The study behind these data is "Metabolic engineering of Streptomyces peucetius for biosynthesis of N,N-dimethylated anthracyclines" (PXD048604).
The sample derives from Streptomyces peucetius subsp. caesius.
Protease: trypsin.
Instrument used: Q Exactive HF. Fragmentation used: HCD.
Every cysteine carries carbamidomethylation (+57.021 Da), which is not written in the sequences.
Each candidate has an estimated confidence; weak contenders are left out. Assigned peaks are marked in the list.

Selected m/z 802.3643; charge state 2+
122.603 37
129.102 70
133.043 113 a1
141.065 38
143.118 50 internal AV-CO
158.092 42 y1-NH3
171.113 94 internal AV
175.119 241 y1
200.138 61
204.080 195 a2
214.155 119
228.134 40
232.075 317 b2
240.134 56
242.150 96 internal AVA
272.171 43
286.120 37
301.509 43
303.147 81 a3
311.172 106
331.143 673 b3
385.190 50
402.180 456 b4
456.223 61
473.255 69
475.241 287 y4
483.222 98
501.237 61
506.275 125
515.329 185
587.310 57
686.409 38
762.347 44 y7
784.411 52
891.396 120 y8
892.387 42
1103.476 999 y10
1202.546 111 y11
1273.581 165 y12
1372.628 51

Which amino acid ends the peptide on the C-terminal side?
Arginine, i.e. R.

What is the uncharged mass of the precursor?
Applying (m/z − 1.00728) × 2 yields 1602.714 Da.

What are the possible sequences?
CAVAVPDETADGGWR
Certainty: 99%

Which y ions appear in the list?
y1, y4, y7, y8, y10, y11 and y12.

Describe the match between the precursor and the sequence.
Since the calculated m/z is 802.3621, the error works out to +2.7 ppm.